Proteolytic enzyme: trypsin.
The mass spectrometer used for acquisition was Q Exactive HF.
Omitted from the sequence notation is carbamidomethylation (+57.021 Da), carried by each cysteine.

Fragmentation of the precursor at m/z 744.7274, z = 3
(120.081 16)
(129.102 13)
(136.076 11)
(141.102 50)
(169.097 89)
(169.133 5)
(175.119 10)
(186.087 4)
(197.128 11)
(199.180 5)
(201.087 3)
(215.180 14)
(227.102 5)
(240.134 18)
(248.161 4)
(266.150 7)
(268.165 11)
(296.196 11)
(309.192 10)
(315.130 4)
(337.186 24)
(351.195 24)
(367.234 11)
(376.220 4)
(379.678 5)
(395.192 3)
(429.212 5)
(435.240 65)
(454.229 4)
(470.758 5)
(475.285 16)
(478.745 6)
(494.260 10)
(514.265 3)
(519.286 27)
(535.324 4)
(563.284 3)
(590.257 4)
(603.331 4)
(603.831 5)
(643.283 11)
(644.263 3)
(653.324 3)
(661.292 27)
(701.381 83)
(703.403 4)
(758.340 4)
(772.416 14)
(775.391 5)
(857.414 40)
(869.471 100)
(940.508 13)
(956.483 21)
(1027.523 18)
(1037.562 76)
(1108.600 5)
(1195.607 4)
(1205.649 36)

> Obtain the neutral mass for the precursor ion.
Take the m/z, subtract 1.00728, multiply what remains by 3, and you get 2231.160 Da.

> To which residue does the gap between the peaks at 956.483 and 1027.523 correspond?
Gap 71.040: alanine (A), residue mass 71.037.

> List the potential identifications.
{"FGQGEAAPVVAPAPAPAPEVQTK": "near certain"}

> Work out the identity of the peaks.
- 120.081: imm(F)
- 129.102: y1-H2O
- 141.102: int(AP-CO)
- 169.097: int(AP)
- 169.133: int(PV-CO)
- 186.087: int(GQ)
- 197.128: int(PV)
- 201.087: int(EA)
- 227.102: int(PE)
- 240.134: int(AAP)
- 248.161: y2
- 266.150: int(PAP)
- 268.165: int(APV)
- 296.196: int(PVV)
- 315.130: int(QGE)
- 337.186: int(APAP)
- 351.195: y6++
- 367.234: int(APVV)
- 376.220: y3
- 395.192: int(PAPE)
- 435.240: y8++
- 454.229: int(PEVQ)
- 470.758: y9++
- 475.285: y4
- 494.260: int(PAPEV)
- 519.286: y10++
- 535.324: int(PVVAPA)
- 563.284: int(PAPAPE)
- 590.257: b6
- 603.331: y12++
- 603.831: y12++ isotope
- 643.283: b7-H2O
- 644.263: b7-NH3
- 661.292: b7
- 701.381: y6
- 758.340: b8
- 772.416: y7
- 857.414: b9
- 869.471: y8
- 940.508: y9
- 956.483: b10
- 1027.523: b11
- 1037.562: y10
- 1108.600: y11
- 1195.607: b13
- 1205.649: y12

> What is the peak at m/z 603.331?
The peak at m/z 603.331 is the ion y12++, which here means the last 12 residues (PAPAPAPEVQTK), charge 2+.